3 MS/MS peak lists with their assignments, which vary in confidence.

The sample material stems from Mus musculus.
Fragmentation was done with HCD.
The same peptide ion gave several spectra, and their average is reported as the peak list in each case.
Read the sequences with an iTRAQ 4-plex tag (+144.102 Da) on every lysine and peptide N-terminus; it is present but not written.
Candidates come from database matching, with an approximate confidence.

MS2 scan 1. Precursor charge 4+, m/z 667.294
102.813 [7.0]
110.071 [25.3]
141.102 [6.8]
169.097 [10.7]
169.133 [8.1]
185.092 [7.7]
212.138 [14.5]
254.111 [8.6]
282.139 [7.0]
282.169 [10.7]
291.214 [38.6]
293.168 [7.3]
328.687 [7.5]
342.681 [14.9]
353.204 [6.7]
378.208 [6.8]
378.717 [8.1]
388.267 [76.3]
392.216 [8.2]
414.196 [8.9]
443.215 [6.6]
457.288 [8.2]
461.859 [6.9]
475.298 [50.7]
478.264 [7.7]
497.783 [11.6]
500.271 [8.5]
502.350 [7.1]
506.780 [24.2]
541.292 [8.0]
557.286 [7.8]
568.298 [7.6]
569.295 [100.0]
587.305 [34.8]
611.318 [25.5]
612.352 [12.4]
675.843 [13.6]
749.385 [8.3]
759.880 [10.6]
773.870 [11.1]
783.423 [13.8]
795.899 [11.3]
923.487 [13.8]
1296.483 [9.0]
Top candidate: HAFSPVAS[Phospho]VES[Phospho]AS[Phospho]GETLHSPK (0.80); HAFSPVAS[Phospho]VES[Phospho]ASGET[Phospho]LHSPK (0.10)
Peak annotations for the leading candidate:
110.071	imm. H
185.092	internal-SP
282.169	b(1)+
291.214	y(1)+
342.681	b(5)++
353.204	b(2)+
388.267	y(2)+
392.216	b(6)++
457.288	y(3)-H2O+
475.298	y(3)+
478.264	y(7)++
500.271	b(3)+
506.780	y(8)++
541.292	y(9)-H3PO4++
569.295	b(4)-H2O+
587.305	b(4)+
612.352	y(4)+
783.423	b(6)+
923.487	b(8)-H3PO4+

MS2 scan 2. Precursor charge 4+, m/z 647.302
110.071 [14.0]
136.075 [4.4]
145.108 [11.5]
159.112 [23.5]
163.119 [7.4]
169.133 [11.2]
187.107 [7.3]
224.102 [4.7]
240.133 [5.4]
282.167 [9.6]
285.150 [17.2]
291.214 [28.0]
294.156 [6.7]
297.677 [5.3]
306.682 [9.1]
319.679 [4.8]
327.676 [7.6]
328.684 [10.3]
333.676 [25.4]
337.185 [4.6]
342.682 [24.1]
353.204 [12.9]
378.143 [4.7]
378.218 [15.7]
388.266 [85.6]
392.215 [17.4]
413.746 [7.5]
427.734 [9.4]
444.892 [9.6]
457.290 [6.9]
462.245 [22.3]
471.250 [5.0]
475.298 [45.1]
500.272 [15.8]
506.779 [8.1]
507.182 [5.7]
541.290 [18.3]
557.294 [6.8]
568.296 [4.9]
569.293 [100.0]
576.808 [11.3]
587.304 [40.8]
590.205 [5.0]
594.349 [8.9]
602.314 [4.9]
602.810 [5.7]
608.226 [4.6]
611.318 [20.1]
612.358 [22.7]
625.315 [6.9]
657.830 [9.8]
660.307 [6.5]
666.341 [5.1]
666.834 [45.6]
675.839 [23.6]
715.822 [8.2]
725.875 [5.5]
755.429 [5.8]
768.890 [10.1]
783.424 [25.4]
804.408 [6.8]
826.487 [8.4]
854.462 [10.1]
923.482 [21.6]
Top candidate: HAFSPVASVES[Phospho]AS[Phospho]GETLHSPK (0.65); HAFSPVAS[Phospho]VESAS[Phospho]GETLHSPK (0.30)
Peak annotations for the leading candidate:
110.071	imm. H
145.108	tag ion
159.112	internal-SV-CO
187.107	internal-SV
282.167	b(1)+
285.150	b(4)-H2O++
291.214	y(1)+
294.156	b(4)++
297.677	y(4)-H2O++
306.682	y(4)++
333.676	b(5)-H2O++
342.682	b(5)++
353.204	b(2)+
388.266	y(2)+
392.215	b(6)++
413.746	y(6)++
427.734	b(7)++
457.290	y(3)-H2O+
462.245	b(8)-H2O++
471.250	b(8)++
475.298	y(3)+
500.272	b(3)+
506.779	y(8)++
541.290	y(9)-H3PO4++
569.293	b(4)-H2O+
576.808	y(10)-H3PO4++
587.304	b(4)+
594.349	y(4)-H2O+
612.358	y(4)+
660.307	y(11)-H3PO4++
666.341	b(5)-H2O+
755.429	a(6)+
783.424	b(6)+
826.487	y(6)+
854.462	b(7)+
923.482	b(8)-H2O+

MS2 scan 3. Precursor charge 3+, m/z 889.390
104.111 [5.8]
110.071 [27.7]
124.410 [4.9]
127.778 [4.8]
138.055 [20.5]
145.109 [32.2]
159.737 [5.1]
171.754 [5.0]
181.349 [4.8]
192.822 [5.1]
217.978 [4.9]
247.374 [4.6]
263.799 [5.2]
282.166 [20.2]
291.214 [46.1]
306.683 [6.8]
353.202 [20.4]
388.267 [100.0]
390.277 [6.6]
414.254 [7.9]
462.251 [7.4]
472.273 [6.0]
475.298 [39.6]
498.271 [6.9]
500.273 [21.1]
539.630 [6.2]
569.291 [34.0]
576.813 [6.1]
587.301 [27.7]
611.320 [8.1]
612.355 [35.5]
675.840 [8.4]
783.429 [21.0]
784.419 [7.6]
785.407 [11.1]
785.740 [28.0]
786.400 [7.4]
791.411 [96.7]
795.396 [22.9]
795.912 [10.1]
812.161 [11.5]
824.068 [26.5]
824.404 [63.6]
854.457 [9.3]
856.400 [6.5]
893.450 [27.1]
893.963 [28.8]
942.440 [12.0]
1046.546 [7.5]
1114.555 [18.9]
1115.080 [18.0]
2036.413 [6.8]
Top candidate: HAFSPVAS[Phospho]VES[Phospho]AS[Phospho]GETLHSPK (0.70); HAFSPVAS[Phospho]VES[Phospho]ASGET[Phospho]LHSPK (0.20); HAFSPVAS[Phospho]VESAS[Phospho]GET[Phospho]LHSPK (0.10)
Peak annotations for the leading candidate:
110.071	imm. H
145.109	tag ion
282.166	b(1)+
291.214	y(1)+
306.683	y(4)++
353.202	b(2)+
388.267	y(2)+
462.251	b(8)-H3PO4++
472.273	a(3)+
475.298	y(3)+
498.271	y(8)-NH3++
500.273	b(3)+
569.291	b(4)-H2O+
576.813	y(10)-H3PO4++
587.301	b(4)+
612.355	y(4)+
783.429	b(6)+
784.419	b(6)+ M+1
854.457	b(7)+